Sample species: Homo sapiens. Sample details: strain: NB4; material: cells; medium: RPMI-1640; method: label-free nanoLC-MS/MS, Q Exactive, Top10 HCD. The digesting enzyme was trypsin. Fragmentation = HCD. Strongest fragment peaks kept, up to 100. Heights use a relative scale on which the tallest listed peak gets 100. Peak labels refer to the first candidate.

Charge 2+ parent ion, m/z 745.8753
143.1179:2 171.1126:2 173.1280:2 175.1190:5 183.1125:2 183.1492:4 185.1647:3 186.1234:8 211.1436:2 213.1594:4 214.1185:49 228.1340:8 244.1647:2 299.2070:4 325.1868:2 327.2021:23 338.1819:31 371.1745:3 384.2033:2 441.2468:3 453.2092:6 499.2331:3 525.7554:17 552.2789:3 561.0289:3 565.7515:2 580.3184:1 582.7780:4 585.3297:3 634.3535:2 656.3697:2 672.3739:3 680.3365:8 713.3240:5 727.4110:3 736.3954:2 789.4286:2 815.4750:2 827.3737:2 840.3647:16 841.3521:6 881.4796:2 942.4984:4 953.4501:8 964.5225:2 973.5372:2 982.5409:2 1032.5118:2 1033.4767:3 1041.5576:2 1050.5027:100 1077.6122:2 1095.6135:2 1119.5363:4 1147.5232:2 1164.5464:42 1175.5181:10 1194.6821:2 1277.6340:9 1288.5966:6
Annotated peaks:
1050.5027 y8
214.1185 b2
1164.5464 y9
338.1819 y2
327.2021 b3
525.7554 y8++
840.3647 y6
1277.6340 y10
680.3365 y5
228.1340 int LN
953.4501 y7
186.1234 a2
453.2092 y3
713.3240 int PLC[+57.0215]QVD
175.1190 y1
213.1594 int VL
299.2070 a3
183.1492 int PL-CO
582.7780 y9++
552.2789 y4
185.1647 int VL-CO
441.2468 b4
1033.4767 y8-NH3
499.2331 int PLC[+57.0215]Q
371.1745 int PLC[+57.0215]
1147.5232 y9-NH3
325.1868 int LNP
211.1436 int PL
634.3535 b6-NH3
Possible peptides:
1. [+43.0058]-AVLNPLC[+57.0215]QVDYR 99%
Chemical formula: C64H103N19O20S | Calculated monoisotopic mass: 1489.7347 Da | Precursor mass error: +0.9 ppm | Intensity explained: 81% | Stretches of unproven order: A1-V2